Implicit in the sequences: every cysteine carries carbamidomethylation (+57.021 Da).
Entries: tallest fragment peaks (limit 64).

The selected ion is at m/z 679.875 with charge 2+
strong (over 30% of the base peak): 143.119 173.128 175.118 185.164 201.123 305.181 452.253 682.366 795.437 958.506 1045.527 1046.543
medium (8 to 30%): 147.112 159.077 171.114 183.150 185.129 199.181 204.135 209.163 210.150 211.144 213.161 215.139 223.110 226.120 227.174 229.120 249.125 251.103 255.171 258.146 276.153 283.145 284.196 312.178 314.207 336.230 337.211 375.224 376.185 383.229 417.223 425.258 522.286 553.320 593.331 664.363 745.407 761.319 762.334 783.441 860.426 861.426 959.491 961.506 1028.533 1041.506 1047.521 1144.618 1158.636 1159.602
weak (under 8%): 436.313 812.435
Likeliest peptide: SLISYLEQIHR, probability 99%
PTMs: none
Calculated monoisotopic mass: 1357.7354 Da
Backbone bonds with an ion: 9 of 10
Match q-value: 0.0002
Species: Homo sapiens
Order not shown by the fragments: S1-L2
Peak labels: 201.12 = b2; 173.13 = a2; 1045.53 = y8; 175.12 = y1; 795.44 = y6; 682.37 = y5; 958.51 = y7; 1158.64 = y9; 553.32 = y4; 199.18 = internal LI-CO; 227.17 = internal LI; 664.36 = y5-H2O; 312.18 = y2; 251.10 = internal SY; 1028.53 = y8-NH3; 383.23 = b4-H2O; 314.21 = b3; 425.26 = y3

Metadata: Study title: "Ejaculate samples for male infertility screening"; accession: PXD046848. Sample from Homo sapiens. Conditions of this sample: material: whole ejaculate; clinical group: healthy normozoospermic fertile. The peptides result from digestion with trypsin. The measurements were made on Q Exactive HF.